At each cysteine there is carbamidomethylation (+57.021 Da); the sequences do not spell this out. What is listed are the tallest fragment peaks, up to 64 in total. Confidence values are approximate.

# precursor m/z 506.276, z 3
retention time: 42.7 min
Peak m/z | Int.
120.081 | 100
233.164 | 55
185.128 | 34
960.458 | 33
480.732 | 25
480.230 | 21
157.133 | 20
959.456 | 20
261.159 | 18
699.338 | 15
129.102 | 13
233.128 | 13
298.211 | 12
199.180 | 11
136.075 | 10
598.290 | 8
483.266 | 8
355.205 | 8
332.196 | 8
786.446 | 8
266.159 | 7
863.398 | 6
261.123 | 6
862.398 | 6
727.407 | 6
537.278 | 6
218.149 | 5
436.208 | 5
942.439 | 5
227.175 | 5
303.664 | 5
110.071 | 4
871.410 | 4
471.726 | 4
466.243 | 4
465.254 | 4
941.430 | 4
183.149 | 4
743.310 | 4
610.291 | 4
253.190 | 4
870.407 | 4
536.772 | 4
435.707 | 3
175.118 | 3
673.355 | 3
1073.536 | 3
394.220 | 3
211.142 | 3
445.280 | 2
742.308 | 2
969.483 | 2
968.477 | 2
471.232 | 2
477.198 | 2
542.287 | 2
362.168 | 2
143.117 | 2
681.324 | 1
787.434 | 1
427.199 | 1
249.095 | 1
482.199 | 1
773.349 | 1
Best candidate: FLALLPYTDQHKA
Confidence: 0.99
Mods: none
Chemical formula: C72H109N17O19
Theoretical neutral mass: 1515.8086 Da
Backbone bonds with an ion: 10 of 12
Labelled peaks:
* 218.149 = y2
* 355.205 = y3
* 483.266 = y4
* 598.290 = y5
* 699.338 = y6
* 862.398 = y7
* 959.456 = y8
* 480.230 = y8²⁺
* 536.772 = y9²⁺
* 261.159 = b2
* 332.196 = b3
* 445.280 = b4
* 465.254 = y4-H2O
* 466.243 = y4-NH3
* 681.324 = y6-H2O
* 471.232 = y8-H2O²⁺
* 233.164 = a2
* 157.133 = internal-LA-CO
* 183.149 = internal-LP-CO
* 185.128 = internal-LA
* 199.180 = internal-LL-CO
* 211.142 = internal-LP
* 227.175 = internal-LL
* 233.128 = internal-PY-CO
* 261.123 = internal-PY
* 266.159 = internal-HK
* 298.211 = internal-LAL
* 362.168 = internal-PYT
* 394.220 = internal-QHK
* 477.198 = internal-PYTD
* 482.199 = internal-TDQH
* 742.308 = internal-PYTDQH
* 110.071 = imm. H
* 120.081 = imm. F
* 136.075 = imm. Y
* 863.398 = y7 M+1

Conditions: Sample organism: Burkholderia sp. H5.7(2011). Proteolysis was carried out with trypsin. The spectra were recorded on Q Exactive.